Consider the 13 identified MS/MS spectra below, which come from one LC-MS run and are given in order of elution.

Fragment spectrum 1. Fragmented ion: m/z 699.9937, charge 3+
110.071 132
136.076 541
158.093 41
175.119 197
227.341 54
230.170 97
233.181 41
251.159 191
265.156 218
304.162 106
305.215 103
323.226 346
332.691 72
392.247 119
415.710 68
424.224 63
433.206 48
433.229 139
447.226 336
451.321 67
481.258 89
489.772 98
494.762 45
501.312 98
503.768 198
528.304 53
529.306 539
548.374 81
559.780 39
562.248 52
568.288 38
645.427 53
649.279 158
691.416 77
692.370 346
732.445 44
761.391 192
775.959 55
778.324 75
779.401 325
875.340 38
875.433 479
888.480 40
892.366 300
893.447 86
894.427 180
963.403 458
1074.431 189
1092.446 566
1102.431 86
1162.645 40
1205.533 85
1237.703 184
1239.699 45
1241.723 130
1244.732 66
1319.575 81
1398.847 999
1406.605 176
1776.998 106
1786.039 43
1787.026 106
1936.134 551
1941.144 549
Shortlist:
#1 [TMTpro]-SHYSNIEANESEEER [99%]
Ions assigned:
175.119: y1
304.162: y2
433.206: y3
562.248: y4
649.279: y5
778.324: y6
892.366: y7
963.403: y8
1092.446: y9
1205.533: y10
1319.575: y11
1406.605: y12
392.247: b1
529.306: b2
265.156: b2 2+
692.370: b3
779.401: b4
893.447: b5
447.226: b5 2+
503.768: b6 2+
568.288: b7 2+
158.093: y1-NH3
875.340: y7-NH3
1074.431: y9-H2O
761.391: b4-H2O
875.433: b5-H2O
494.762: b6-H2O 2+
559.780: b7-NH3 2+
501.312: a2
110.071: immonium H
136.076: immonium Y
305.215: whole tag

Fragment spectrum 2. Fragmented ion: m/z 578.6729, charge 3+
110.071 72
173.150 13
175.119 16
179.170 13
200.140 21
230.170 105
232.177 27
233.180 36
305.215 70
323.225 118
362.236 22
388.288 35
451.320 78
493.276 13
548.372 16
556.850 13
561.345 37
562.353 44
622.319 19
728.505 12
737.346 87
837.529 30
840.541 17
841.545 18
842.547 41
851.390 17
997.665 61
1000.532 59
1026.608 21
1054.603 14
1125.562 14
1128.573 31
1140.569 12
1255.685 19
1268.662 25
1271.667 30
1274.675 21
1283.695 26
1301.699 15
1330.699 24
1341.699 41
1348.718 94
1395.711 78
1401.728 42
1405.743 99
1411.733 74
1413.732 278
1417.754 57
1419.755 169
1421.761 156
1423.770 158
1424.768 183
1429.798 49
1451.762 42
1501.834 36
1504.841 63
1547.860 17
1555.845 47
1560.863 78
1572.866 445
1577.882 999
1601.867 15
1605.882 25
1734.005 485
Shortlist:
#1 [TMTpro]-GMEDNK[TMTpro]K[TMTpro] [90%]
Ions assigned:
451.320: y1
997.665: y3
556.850: y4 2+
362.236: b1
493.276: b2
622.319: b3
737.346: b4
851.390: b5
1283.695: b6
1734.005: precursor
305.215: whole tag

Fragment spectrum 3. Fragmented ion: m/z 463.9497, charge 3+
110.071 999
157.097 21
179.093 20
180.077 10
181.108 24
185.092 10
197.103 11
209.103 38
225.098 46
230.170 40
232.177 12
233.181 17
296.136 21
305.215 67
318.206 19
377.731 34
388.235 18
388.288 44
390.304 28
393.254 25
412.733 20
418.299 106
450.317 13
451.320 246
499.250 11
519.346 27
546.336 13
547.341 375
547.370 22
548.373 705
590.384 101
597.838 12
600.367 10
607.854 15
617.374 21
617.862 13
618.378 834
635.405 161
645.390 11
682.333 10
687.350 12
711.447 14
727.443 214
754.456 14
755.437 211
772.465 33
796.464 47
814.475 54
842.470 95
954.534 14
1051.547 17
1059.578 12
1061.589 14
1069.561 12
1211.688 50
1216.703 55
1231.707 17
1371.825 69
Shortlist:
#1 [TMTpro]-LEAHSPK[TMTpro] [99%]
Ions assigned:
451.320: y1
548.373: y2
635.405: y3
318.206: y3 2+
772.465: y4
418.299: b1
547.341: b2
618.378: b3
755.437: b4
842.470: b5
754.456: y4-H2O
377.731: y4-H2O 2+
954.534: y6-H2O
600.367: b3-H2O
412.733: b5-H2O 2+
390.304: a1
519.346: a2
590.384: a3
727.443: a4
814.475: a5
157.097: SP-CO internal
181.108: AH-CO internal
185.092: SP internal
197.103: HS-CO internal
209.103: AH internal
225.098: HS internal
296.136: AHS internal
110.071: immonium H
305.215: whole tag

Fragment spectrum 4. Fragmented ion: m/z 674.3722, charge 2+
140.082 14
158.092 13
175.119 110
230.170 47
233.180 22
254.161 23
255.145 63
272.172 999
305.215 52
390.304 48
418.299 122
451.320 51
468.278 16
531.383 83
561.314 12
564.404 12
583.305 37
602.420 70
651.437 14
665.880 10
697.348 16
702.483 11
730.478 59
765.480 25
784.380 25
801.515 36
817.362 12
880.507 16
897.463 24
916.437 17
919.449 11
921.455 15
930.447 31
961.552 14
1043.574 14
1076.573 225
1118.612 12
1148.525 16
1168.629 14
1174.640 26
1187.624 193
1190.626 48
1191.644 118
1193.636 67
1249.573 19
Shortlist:
#1 [TMTpro]-IIAQAC[Carbamidomethyl]DPR [99%]
Ions assigned:
175.119: y1
272.172: y2
817.362: y7
930.447: y8
418.299: b1
531.383: b2
602.420: b3
730.478: b4
801.515: b5
961.552: b6
1076.573: b7
158.092: y1-NH3
254.161: y2-H2O
255.145: y2-NH3
390.304: a1
702.483: a4
305.215: whole tag

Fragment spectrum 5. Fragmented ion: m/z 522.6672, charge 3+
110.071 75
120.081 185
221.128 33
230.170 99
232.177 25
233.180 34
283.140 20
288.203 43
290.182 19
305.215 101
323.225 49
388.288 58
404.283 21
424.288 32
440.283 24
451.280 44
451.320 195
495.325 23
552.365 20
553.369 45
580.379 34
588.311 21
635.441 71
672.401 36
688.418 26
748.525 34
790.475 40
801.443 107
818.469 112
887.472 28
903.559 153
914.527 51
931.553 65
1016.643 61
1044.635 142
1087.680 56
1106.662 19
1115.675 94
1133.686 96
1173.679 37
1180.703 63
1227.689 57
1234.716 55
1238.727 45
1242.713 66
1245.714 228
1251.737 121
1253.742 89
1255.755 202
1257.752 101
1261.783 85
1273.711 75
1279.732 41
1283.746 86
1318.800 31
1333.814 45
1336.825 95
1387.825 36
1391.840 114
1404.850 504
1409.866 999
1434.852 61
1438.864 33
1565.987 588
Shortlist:
#1 [TMTpro]-VREEILAK[TMTpro] [90%]
Ions assigned:
451.320: y1
635.441: y3
748.525: y4
404.283: b1
818.469: b4
931.553: b5
1044.635: b6
1115.675: b7
672.401: b3-NH3
801.443: b4-NH3
914.527: b5-NH3
790.475: a4
903.559: a5
1016.643: a6
1087.680: a7
1565.987: precursor
305.215: whole tag

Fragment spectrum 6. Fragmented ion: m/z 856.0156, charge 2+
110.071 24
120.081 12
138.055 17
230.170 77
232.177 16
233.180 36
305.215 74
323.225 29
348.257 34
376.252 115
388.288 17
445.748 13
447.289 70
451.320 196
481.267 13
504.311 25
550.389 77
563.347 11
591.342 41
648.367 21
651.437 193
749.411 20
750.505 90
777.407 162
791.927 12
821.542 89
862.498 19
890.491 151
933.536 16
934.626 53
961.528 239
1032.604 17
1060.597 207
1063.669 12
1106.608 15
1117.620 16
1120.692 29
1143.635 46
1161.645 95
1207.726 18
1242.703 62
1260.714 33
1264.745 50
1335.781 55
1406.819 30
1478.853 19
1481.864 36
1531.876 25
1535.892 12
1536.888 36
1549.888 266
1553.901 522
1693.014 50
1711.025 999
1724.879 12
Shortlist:
#1 [TMTpro]-AAGSGELAVTVK[TMTpro] [99%]
Ions assigned:
451.320: y1
550.389: y2
651.437: y3
750.505: y4
821.542: y5
934.626: y6
1063.669: y7
1120.692: y8
1207.726: y9
1264.745: y10
1335.781: y11
376.252: b1
447.289: b2
504.311: b3
591.342: b4
648.367: b5
777.407: b6
890.491: b7
961.528: b8
1060.597: b9
1161.645: b10
1260.714: b11
1143.635: b10-H2O
1242.703: b11-H2O
348.257: a1
563.347: a4
749.411: a6
862.498: a7
933.536: a8
1032.604: a9
1711.025: precursor
305.215: whole tag

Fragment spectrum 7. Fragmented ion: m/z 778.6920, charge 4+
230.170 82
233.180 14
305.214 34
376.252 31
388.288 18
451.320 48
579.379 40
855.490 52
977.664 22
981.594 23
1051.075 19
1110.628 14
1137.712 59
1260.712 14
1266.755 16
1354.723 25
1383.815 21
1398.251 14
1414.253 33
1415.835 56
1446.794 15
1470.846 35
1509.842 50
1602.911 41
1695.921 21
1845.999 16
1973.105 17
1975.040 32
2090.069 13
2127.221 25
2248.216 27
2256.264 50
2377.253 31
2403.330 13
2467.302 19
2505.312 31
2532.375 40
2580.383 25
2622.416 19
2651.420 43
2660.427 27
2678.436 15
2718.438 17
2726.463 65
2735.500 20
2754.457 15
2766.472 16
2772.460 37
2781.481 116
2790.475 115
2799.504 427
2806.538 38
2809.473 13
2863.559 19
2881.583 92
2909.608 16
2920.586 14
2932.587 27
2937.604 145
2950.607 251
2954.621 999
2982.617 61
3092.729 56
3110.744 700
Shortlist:
#1 [TMTpro]-AITK[TMTpro]DENEWK[TMTpro]EFEQK[TMTpro] [90%]
Ions assigned:
451.320: y1
579.379: y2
855.490: y4
1602.911: y7
1845.999: y9
1975.040: y10
2090.069: y11
376.252: b1
1137.712: b5
1266.755: b6
1509.842: b8
1695.921: b9
305.214: whole tag

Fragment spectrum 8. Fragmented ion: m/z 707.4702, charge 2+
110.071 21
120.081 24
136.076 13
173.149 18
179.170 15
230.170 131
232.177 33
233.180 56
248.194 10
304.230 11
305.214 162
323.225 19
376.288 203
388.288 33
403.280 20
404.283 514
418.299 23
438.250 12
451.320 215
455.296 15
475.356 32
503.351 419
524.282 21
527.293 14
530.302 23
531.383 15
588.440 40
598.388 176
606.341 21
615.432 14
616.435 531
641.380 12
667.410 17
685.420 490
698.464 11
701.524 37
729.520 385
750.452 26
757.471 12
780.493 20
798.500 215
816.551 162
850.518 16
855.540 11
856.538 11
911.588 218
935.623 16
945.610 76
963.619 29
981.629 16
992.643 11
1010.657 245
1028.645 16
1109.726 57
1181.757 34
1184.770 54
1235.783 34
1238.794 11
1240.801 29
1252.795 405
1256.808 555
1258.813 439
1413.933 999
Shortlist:
#1 [TMTpro]-VVLISFK[TMTpro] [99%]
Ions assigned:
451.320: y1
598.388: y2
685.420: y3
798.500: y4
911.588: y5
1010.657: y6
404.283: b1
503.351: b2
616.435: b3
729.520: b4
816.551: b5
963.619: b6
667.410: y3-H2O
780.493: y4-H2O
992.643: y6-H2O
945.610: b6-H2O
376.288: a1
475.356: a2
588.440: a3
701.524: a4
935.623: a6
698.464: precursor-H2O 2+
1413.933: precursor
120.081: immonium F
305.214: whole tag

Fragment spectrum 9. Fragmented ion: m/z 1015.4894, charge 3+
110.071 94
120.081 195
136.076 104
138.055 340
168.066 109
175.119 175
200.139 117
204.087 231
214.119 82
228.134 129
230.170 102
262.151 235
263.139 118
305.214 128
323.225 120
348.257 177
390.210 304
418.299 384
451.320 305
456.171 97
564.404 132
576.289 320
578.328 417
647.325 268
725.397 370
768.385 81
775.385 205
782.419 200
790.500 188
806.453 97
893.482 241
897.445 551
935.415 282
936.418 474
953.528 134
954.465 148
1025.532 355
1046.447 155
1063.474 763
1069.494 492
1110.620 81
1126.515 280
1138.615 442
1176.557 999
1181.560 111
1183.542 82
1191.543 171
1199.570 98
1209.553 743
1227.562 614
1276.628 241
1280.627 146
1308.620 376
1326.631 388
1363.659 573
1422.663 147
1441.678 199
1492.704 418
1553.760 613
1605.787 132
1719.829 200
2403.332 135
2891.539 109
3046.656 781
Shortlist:
#1 [TMTpro]-IC[Carbamidomethyl]FGDGDGTVNLESVLQC[Carbamidomethyl]QAWQSR [99%]
Ions assigned:
175.119: y1
262.151: y2
390.210: y3
576.289: y4
647.325: y5
775.385: y6
935.415: y7
1063.474: y8
1176.557: y9
418.299: b1
578.328: b2
725.397: b3
782.419: b4
897.445: b5
954.465: b6
1069.494: b7
1126.515: b8
1227.562: b9
1326.631: b10
1553.760: b12
1046.447: y8-NH3
1209.553: b9-H2O
1308.620: b10-H2O
1422.663: b11-H2O
1199.570: a9
200.139: NL-CO internal
214.119: VN internal
228.134: NL internal
120.081: immonium F
305.214: whole tag

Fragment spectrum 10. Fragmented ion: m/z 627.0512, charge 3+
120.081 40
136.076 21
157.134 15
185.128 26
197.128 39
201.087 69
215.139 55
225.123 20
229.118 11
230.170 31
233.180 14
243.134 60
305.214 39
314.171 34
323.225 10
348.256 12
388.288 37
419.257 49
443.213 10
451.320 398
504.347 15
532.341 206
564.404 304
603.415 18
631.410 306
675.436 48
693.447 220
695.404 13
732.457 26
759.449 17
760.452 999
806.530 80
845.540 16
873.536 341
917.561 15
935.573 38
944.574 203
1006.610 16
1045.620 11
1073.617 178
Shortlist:
#1 [TMTpro]-NLVELAELELK[TMTpro] [99%]
Ions assigned:
451.320: y1
564.404: y2
693.447: y3
806.530: y4
935.573: y5
1006.610: y6
419.257: b1
532.341: b2
631.410: b3
760.452: b4
873.536: b5
944.574: b6
1073.617: b7
675.436: y3-H2O
917.561: y5-H2O
504.347: a2
603.415: a3
732.457: a4
845.540: a5
1045.620: a7
157.134: LA-CO internal
185.128: LA internal
201.087: AE internal
215.139: EL-CO internal
225.123: EL-H2O internal
229.118: VE internal
243.134: EL internal
314.171: ELA internal
443.213: ELAE internal
305.214: whole tag

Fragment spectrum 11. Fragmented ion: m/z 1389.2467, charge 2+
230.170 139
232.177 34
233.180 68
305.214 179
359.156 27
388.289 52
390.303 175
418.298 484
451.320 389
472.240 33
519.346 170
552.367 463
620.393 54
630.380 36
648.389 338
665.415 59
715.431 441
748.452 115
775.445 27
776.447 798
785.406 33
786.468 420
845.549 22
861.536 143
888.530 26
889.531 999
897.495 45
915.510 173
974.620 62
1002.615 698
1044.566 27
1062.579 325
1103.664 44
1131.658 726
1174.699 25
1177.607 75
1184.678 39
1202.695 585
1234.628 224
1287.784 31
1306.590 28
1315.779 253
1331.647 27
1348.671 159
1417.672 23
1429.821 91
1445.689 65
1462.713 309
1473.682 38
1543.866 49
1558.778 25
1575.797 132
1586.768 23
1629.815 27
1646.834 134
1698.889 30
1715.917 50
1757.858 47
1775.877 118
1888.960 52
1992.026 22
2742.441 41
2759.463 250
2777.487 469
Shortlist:
#1 [TMTpro]-ITEQLIEAINNGDFEAYTK[TMTpro] [99%]
Ions assigned:
451.320: y1
552.367: y2
715.431: y3
786.468: y4
915.510: y5
1062.579: y6
1177.607: y7
1234.628: y8
1348.671: y9
1462.713: y10
1575.797: y11
1646.834: y12
1775.877: y13
1888.960: y14
418.298: b1
519.346: b2
648.389: b3
776.447: b4
889.531: b5
1002.615: b6
1131.658: b7
1202.695: b8
1315.779: b9
1429.821: b10
1543.866: b11
1715.917: b13
1992.026: b15
897.495: y5-H2O
1044.566: y6-H2O
1331.647: y9-NH3
1445.689: y10-NH3
1558.778: y11-NH3
1629.815: y12-NH3
1757.858: y13-H2O
630.380: b3-H2O
1184.678: b8-H2O
1698.889: b13-NH3
390.303: a1
620.393: a3
748.452: a4
861.536: a5
974.620: a6
1103.664: a7
1174.699: a8
1287.784: a9
2777.487: precursor
359.156: TEQ internal
472.240: TEQL internal
305.214: whole tag

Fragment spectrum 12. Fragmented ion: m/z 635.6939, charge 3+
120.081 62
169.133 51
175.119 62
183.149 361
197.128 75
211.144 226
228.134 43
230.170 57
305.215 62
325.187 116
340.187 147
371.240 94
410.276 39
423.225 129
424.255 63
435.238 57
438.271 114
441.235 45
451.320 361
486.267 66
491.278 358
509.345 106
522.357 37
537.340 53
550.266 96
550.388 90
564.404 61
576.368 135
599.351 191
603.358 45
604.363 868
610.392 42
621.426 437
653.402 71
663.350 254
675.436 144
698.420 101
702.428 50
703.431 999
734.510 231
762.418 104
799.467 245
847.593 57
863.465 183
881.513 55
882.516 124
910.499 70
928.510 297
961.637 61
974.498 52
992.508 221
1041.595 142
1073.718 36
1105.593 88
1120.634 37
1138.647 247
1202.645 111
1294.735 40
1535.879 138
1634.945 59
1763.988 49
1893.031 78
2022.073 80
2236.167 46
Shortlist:
#1 [TMTpro]-GELVPLETVLDM[Oxidation]LR [99%]
Ions assigned:
175.119: y1
435.238: y3
550.266: y4
663.350: y5
762.418: y6
863.465: y7
992.508: y8
1105.593: y9
1202.645: y10
491.278: b2
604.363: b3
703.431: b4
371.240: y3-CH4SO
486.267: y4-CH4SO
599.351: y5-CH4SO
698.420: y6-CH4SO
799.467: y7-CH4SO
928.510: y8-CH4SO
974.498: y8-H2O
1041.595: y9-CH4SO
1138.647: y10-CH4SO
576.368: a3
675.436: a4
169.133: VP-CO internal
183.149: PL-CO internal
197.128: VP internal
211.144: PL internal
340.187: PLE internal
441.235: PLET internal
305.215: whole tag

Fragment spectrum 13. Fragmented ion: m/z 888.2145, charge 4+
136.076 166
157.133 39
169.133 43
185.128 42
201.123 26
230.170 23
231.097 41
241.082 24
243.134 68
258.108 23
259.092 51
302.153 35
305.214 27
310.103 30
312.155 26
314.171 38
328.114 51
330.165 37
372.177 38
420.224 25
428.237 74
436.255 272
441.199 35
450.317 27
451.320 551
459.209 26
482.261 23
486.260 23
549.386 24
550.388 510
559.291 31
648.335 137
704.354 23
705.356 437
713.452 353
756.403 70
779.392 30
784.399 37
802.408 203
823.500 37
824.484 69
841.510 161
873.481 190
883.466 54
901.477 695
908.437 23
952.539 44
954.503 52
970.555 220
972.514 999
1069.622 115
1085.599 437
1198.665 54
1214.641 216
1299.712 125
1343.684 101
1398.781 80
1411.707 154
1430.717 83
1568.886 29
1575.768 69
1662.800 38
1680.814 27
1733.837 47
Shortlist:
#1 [TMTpro]-MPDGPVALEESYSAVMGIVTEVEQYVK[TMTpro] [99%]
Ions assigned:
451.320: y1
550.388: y2
713.452: y3
841.510: y4
970.555: y5
1069.622: y6
1198.665: y7
1299.712: y8
1398.781: y9
1568.886: y11
436.255: b1
648.335: b3
705.356: b4
802.408: b5
901.477: b6
972.514: b7
1085.599: b8
1214.641: b9
1343.684: b10
1430.717: b11
1680.814: b13
823.500: y4-H2O
824.484: y4-NH3
952.539: y5-H2O
784.399: b5-H2O
883.466: b6-H2O
954.503: b7-H2O
1575.768: b12-H2O
1662.800: b13-H2O
1733.837: b14-H2O
873.481: a6
157.133: AL-CO internal
185.128: AL internal
201.123: VT internal
231.097: TE internal
241.082: EE-H2O internal
243.134: LE internal
258.108: EQ internal
259.092: EE internal
302.153: AVM internal
312.155: VTE-H2O internal
314.171: ALE internal
330.165: VTE internal
372.177: LEE internal
459.209: LEES internal
136.076: immonium Y
305.214: whole tag

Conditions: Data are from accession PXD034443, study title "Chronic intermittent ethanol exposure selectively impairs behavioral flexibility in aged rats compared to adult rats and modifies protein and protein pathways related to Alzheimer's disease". The sample was obtained from Rattus norvegicus. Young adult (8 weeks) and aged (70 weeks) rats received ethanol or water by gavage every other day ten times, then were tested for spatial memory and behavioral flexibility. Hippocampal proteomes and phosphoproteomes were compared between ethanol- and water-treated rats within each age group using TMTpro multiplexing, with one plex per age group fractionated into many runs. Sample conditions: material: hippocampus; time: young adult (8 weeks old at start); tmt mix: ethanol gavage and water gavage rats; fraction: 4. Digestion was done with trypsin. MS instrument: Q Exactive HF.